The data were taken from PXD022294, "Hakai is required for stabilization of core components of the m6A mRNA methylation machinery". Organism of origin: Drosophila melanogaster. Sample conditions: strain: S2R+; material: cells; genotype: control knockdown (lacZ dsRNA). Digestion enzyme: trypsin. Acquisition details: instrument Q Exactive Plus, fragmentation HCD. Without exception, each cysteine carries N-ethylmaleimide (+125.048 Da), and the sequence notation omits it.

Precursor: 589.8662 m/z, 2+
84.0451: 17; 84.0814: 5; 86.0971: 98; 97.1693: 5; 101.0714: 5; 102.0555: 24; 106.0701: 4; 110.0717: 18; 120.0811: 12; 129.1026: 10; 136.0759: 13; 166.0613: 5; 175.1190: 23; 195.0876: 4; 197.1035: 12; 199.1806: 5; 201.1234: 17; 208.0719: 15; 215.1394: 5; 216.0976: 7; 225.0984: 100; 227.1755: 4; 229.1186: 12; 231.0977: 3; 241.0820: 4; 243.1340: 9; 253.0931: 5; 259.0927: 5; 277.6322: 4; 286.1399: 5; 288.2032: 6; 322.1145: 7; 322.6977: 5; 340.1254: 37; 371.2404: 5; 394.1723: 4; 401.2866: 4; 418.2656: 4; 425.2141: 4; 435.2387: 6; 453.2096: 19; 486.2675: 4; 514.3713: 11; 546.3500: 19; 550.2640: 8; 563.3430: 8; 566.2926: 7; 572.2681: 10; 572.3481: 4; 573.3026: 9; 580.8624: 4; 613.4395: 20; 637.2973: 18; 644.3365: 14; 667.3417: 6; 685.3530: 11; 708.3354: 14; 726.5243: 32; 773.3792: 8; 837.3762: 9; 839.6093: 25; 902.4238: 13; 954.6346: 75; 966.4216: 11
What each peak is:
- y1 +R, 175.12
- y2 +L, 288.20
- y3 +L, 401.29
- y4 +L, 514.37
- y5 +V, 613.44
- y6 +L, 726.52
- y7 +I, 839.61
- y8 +D, 954.63
- y9++ +H, 546.35
- b2 +SH, 225.10
- b3 +D, 340.13
- b4 +I, 453.21
- b5 +L, 566.29
- b3-H2O, 322.11
- a2, 197.10
- a4, 425.21
- parent-H2O++, 580.86
- int(IL-CO), 199.18
- int(DI-CO), 201.12
- int(IL), 227.18
- int(DI), 229.12
- int(HD), 253.09
- immonium L/I, 86.10
- immonium H, 110.07
Peptide call: SHDILVLLLR (prob. 0.99)
Mods: none | Bonds covered: 9 of 9 | Neutral mass: 1177.718 Da | Stretches of unproven order: none